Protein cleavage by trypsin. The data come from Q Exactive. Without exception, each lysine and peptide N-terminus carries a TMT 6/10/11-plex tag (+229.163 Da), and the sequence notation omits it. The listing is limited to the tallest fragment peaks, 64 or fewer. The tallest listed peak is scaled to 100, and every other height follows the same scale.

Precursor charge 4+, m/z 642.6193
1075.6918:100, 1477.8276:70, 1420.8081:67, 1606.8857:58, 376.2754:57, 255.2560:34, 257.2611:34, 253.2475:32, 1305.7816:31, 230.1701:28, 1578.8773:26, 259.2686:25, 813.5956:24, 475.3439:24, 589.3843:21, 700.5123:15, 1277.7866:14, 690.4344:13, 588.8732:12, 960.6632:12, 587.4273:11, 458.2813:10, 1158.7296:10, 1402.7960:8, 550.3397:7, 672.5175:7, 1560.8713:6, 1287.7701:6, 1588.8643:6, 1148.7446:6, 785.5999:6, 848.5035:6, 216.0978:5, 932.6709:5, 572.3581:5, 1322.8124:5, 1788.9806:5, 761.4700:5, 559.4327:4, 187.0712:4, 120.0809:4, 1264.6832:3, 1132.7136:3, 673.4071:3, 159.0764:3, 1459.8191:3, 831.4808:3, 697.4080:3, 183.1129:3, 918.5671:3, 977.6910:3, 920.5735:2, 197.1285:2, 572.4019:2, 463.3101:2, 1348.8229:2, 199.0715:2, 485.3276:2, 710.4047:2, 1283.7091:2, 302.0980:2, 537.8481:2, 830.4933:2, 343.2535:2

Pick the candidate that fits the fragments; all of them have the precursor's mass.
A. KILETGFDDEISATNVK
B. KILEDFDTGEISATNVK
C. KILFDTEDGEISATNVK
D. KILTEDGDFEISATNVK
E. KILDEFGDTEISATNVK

C - KILFDTEDGEISATNVK. How many b and y ions match? 11 for A, 12 for B, 16 for C, 12 for D and 11 for E.

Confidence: 99%
Peak identities:
376.28 → y1
475.34 → y2
589.38 → y3
690.43 → y4
761.47 → y5
848.50 → y6
587.43 → b1
700.51 → b2
813.60 → b3
960.66 → b4
1075.69 → b5
588.87 → b6++
1305.78 → b7
1420.81 → b8
1477.83 → b9
1606.89 → b10
572.36 → y3-NH3
673.41 → y4-NH3
830.49 → y6-H2O
831.48 → y6-NH3
1158.73 → b6-H2O
1287.77 → b7-H2O
1402.80 → b8-H2O
1459.82 → b9-H2O
1588.86 → b10-H2O
1788.98 → b12-H2O
559.43 → a1
672.52 → a2
785.60 → a3
932.67 → a4
1277.79 → a7
1578.88 → a10
159.08 → internal SA
187.07 → internal GE
216.10 → internal TN
302.10 → internal EDG
120.08 → imm. F
230.17 → tag ion